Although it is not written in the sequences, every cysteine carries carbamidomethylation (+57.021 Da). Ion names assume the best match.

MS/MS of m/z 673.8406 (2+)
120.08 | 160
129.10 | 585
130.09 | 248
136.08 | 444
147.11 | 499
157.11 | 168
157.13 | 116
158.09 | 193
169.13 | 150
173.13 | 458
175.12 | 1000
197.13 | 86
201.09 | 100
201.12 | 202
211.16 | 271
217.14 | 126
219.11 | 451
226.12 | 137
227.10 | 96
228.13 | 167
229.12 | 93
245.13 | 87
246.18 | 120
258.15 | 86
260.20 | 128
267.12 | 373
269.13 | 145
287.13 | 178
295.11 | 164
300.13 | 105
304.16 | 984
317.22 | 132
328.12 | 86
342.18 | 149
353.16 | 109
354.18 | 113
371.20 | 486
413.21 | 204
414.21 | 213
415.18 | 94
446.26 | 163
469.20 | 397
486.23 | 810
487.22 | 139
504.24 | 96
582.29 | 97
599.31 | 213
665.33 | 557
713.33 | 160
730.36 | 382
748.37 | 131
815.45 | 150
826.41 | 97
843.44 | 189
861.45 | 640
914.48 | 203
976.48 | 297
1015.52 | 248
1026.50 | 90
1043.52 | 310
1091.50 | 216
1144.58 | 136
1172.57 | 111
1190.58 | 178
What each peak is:
m/z 175.12: y1 +R
m/z 304.16: y2 +E
m/z 504.24: y4 +AE
m/z 748.37: y6 +MI
m/z 861.45: y7 +I
m/z 976.48: y8 +D
m/z 1091.50: y9 +D
m/z 1190.58: y10 +V
m/z 371.20: b3 +RVD
m/z 486.23: b4 +D
m/z 599.31: b5 +I
m/z 730.36: b6 +M
m/z 843.44: b7 +I
m/z 914.48: b8 +A
m/z 1043.52: b9 +E
m/z 1172.57: b10 +E
m/z 157.11: y1-18
m/z 158.09: y1-17
m/z 287.13: y2-17
m/z 354.18: b3-17
m/z 469.20: b4-17
m/z 582.29: b5-17
m/z 713.33: b6-17
m/z 826.41: b7-17
m/z 1026.50: b9-17
m/z 815.45: a7
m/z 1015.52: a9
m/z 665.33: prec-17^2
m/z 201.09: int AE
m/z 201.12: int DI-28
m/z 217.14: int IM-28
m/z 229.12: int DI
m/z 245.13: int IM
Leading candidate: RVDDIMIAEER
Confidence: 0.99
Could also be: -
Mods: none; Chemical formula: C55H95N17O20S; Calculated mass: 1345.6660 Da; Intensity explained: 59%; Bonds covered: 10 of 10; From protein: TPR domain protein (TDE_1206, Q73NE7); Protein positions: 56-66; Organism: Treponema denticola; Residues whose order the peaks leave open: none

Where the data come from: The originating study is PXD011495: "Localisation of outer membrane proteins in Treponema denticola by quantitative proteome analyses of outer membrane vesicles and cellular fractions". Species sampled: Treponema denticola ATCC 35405. Sample details: strain: ATCC 35405. Proteolysis was carried out with trypsin. MS2 spectra: HCD, acquired on Q Exactive.